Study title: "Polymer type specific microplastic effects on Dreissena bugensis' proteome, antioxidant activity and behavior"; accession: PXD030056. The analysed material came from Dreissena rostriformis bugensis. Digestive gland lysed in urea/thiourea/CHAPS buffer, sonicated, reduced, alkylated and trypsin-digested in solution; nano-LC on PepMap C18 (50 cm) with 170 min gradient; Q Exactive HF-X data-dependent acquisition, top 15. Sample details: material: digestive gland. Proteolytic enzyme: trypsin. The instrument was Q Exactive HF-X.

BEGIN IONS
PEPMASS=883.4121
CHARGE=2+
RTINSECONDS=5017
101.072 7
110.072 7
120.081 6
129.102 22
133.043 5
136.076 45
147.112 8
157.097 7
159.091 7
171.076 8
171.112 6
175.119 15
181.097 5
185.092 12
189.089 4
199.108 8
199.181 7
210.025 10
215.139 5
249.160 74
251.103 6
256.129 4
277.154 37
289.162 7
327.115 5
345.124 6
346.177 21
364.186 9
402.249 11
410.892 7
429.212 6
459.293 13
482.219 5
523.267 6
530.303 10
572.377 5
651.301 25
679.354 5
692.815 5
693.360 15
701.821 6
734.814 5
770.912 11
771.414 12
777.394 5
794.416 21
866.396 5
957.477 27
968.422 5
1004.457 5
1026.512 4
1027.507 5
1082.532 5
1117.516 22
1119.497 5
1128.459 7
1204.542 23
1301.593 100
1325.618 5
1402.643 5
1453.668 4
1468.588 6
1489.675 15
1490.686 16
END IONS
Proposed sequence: LYSTPSC(+57.02)YTYQLNR
P(correct): 0.99
Competing matches: none
Modified residues: carbamidomethylation on C7; Chemical formula: C78H116N20O25S; Calculated monoisotopic mass: 1764.8141 Da; Bond coverage: 12 of 13; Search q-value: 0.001; Source protein: alpha-mannosidase (DPMN_035724, A0A9D4M9P2); Protein positions: 646-659; Measured neutral mass: 1764.810 Da; Peptide ends: one end was not made by the enzyme; Order not fixed by the main ion series: L1-Y2
Peak assignments: 101.072 (immonium Q), 133.043 (immonium C(cam)), 136.076 (immonium Y), 157.097 (int. PS-CO), 171.076 (int. ST-H2O), 171.112 (int. TP-CO), 175.119 (y_1), 181.097 (int. TP-H2O), 185.092 (int. PS), 189.089 (int. ST), 199.108 (int. TP), 249.160 (a_2), 251.103 (int. YS), 277.154 (b_2), 289.162 (y_2), 327.115 (int. PSC(+57.02)-H2O), 345.124 (int. PSC(+57.02)), 346.177 (b_3-H2O), 364.186 (b_3), 402.249 (y_3), 530.303 (y_4), 651.301 (y_10++), 692.815 (y_11-H2O++), 693.360 (y_5), 701.821 (y_11++), 777.394 (y_6-NH3), 794.416 (y_6), 957.477 (y_7), 1117.516 (y_8), 1204.542 (y_9), 1301.593 (y_10), 1402.643 (y_11), 1489.675 (y_12), 1490.686 (y_12 isotope)